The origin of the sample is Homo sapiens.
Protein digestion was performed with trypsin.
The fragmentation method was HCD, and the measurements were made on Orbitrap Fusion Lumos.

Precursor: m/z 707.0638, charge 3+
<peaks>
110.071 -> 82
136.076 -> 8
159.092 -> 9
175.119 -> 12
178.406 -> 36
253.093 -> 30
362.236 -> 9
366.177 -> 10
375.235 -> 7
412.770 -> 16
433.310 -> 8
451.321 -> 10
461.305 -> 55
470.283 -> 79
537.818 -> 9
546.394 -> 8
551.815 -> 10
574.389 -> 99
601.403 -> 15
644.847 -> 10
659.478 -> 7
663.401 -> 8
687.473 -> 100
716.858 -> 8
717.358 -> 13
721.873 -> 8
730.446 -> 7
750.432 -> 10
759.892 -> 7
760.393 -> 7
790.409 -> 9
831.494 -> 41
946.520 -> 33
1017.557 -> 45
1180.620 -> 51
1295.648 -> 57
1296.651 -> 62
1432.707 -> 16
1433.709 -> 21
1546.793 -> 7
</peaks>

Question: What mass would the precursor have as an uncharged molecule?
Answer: Take the m/z, subtract 1.00728, multiply what remains by 3, and you get 2118.170 Da.

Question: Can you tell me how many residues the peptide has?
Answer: It contains 16 residues.

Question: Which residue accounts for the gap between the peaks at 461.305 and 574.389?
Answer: The difference is 113.084, which corresponds to leucine or isoleucine (L/I), residue mass 113.084.

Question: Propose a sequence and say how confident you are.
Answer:
1. (+304.21)-GVILHDYADTELLLSR: 0.99

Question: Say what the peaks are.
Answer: Imm-H (110.071), Imm-Y (136.076), y1 (175.119), int HD (253.093), b1 (362.236), int LHD (366.177), y3 (375.235), b5²⁺ (412.770), a2 (433.310), b2 (461.305), b6²⁺ (470.283), a3 (546.394), b7²⁺ (551.815), b3 (574.389), y5 (601.403), b9²⁺ (644.847), a4 (659.478), b4 (687.473), y12²⁺ (716.858), y12²⁺ M+1 (717.358), y6 (730.446), b11²⁺ (759.892), b11²⁺ M+1 (760.393), y7 (831.494), y8 (946.520), y9 (1017.557), y10 (1180.620), y11 (1295.648), y11 M+1 (1296.651), y12 (1432.707), y12 M+1 (1433.709)

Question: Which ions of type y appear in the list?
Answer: y1, y3, y5, y6, y7, y8, y9, y10, y11 and y12.